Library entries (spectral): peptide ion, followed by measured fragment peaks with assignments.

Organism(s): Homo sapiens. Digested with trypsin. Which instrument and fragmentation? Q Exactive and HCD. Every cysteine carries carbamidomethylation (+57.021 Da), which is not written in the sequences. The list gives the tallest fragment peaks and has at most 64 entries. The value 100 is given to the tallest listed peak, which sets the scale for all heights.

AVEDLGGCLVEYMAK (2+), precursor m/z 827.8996
125.2805	4	?
129.1023	23	y1-H2O
130.0856	6	y1-NH3
136.0753	16	Y immonium
143.1179	100	a2
147.1125	17	y1
157.1326	4	?
159.0912	4	?
171.1128	84	b2
173.1292	4	?
185.1287	5	?
187.1065	3	?
187.1438	4	?
201.1236	27	y2-NH3
217.0845	3	?
218.1500	23	y2
227.0667	6	int ED-H2O
229.1190	16	int VE
239.1751	6	?
245.0765	31	int ED
250.1004	3	?
275.0796	4	int GGC
284.1248	4	?
286.1395	4	int DLG
293.1134	4	int EY
297.1559	5	?
300.1553	17	b3
312.1552	7	?
340.1525	7	int EDL-H2O
344.1442	14	int VED
349.1895	19	y3
358.1587	5	int EDL
368.2177	3	?
388.1646	6	int LGGC
397.1729	7	b4-H2O
399.2228	4	?
415.1812	51	b4
429.1980	5	?
454.1973	4	?
458.2164	3	?
472.2019	4	?
487.2361	4	?
500.2711	5	?
512.2545	35	y4
540.2077	5	?
551.8023	4	?
616.2775	5	?
641.2941	38	y5
650.3237	3	?
687.2878	4	?
694.3576	12	?
707.3420	3	?
724.3550	3	?
740.3631	17	y6
844.3845	4	?
853.4561	7	y7
945.4723	4	?
1013.4778	18	y8
1070.5039	26	y9
1127.5237	84	y10
1130.5197	4	?
1240.6005	20	y11
1355.6350	17	y12
1484.6571	10	y13
P(correct): 99%